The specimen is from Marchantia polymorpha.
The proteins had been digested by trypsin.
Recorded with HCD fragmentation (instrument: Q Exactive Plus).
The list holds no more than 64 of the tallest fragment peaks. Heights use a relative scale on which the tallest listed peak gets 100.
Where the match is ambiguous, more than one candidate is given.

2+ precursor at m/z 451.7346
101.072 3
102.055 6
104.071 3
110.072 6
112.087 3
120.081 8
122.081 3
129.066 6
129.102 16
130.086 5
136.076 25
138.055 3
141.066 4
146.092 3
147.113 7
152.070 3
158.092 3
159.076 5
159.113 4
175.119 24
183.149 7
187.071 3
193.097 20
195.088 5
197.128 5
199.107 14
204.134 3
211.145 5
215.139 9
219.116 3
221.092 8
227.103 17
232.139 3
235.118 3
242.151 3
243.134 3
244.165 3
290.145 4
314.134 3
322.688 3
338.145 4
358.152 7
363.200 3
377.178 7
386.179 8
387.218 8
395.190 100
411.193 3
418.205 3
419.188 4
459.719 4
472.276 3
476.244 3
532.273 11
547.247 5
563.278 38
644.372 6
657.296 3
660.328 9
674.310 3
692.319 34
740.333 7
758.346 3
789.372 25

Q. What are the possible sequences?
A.
1. IPESVSDR [99%]

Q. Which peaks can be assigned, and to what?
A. 102.055 = imm(E), 112.087 = imm(R-NH3), 158.092 = y1-NH3, 175.119 = y1, 183.149 = a2, 199.107 = internal PE-CO, 211.145 = b2, 227.103 = internal PE, 290.145 = y2, 314.134 = internal PES, 377.178 = y3, 395.190 = y7++, 476.244 = y4, 563.278 = y5, 674.310 = y6-H2O, 692.319 = y6, 789.372 = y7

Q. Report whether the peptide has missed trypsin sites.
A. There are none.